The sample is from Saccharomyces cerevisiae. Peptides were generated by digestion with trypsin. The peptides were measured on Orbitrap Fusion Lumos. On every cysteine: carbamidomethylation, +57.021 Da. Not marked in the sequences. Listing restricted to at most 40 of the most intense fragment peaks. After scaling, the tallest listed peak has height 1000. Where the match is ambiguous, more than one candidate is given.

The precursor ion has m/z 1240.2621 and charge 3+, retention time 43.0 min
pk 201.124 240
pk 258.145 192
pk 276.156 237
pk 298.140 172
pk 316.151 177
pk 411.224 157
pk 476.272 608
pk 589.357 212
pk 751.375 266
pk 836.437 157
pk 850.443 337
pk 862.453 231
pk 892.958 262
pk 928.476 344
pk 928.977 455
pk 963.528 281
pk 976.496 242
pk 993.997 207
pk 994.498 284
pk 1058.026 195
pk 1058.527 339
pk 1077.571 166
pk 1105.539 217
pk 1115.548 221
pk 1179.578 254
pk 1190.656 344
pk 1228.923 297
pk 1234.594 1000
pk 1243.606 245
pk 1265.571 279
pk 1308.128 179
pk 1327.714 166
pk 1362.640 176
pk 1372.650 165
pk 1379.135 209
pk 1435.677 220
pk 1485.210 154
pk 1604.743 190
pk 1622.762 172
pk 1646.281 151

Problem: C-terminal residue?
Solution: Lysine (K).

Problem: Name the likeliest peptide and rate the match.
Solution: DISIANHVINIHTGNANAMQNQQEENGSEISIEK
Confidence in the match: 99%

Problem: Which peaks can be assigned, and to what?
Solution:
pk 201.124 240 a2
pk 258.145 192 y2-H2O
pk 276.156 237 y2
pk 298.140 172 b3-H2O
pk 316.151 177 b3
pk 411.224 157 b4-H2O
pk 476.272 608 y4
pk 589.357 212 y5
pk 751.375 266 b7
pk 836.437 157 ?
pk 850.443 337 b8
pk 862.453 231 y8
pk 892.958 262 b17^2
pk 928.476 344 b18^2
pk 928.977 455 b18^2 13C
pk 963.528 281 b9
pk 976.496 242 y9
pk 993.997 207 b19^2
pk 994.498 284 b19^2 13C
pk 1058.026 195 b20^2
pk 1058.527 339 b20^2 13C
pk 1077.571 166 b10
pk 1105.539 217 y10
pk 1115.548 221 ?
pk 1179.578 254 ?
pk 1190.656 344 b11
pk 1228.923 297 ?
pk 1234.594 1000 y11
pk 1243.606 245 ?
pk 1265.571 279 ?
pk 1308.128 179 ?
pk 1327.714 166 b12
pk 1362.640 176 y12
pk 1372.650 165 ?
pk 1379.135 209 ?
pk 1435.677 220 ?
pk 1485.210 154 ?
pk 1604.743 190 y14
pk 1622.762 172 ?
pk 1646.281 151 ?

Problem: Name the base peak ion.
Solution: m/z 1234.594 is identified as y11, representing the last 11 residues (EENGSEISIEK), charge 1+.

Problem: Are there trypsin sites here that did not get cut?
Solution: Zero missed sites.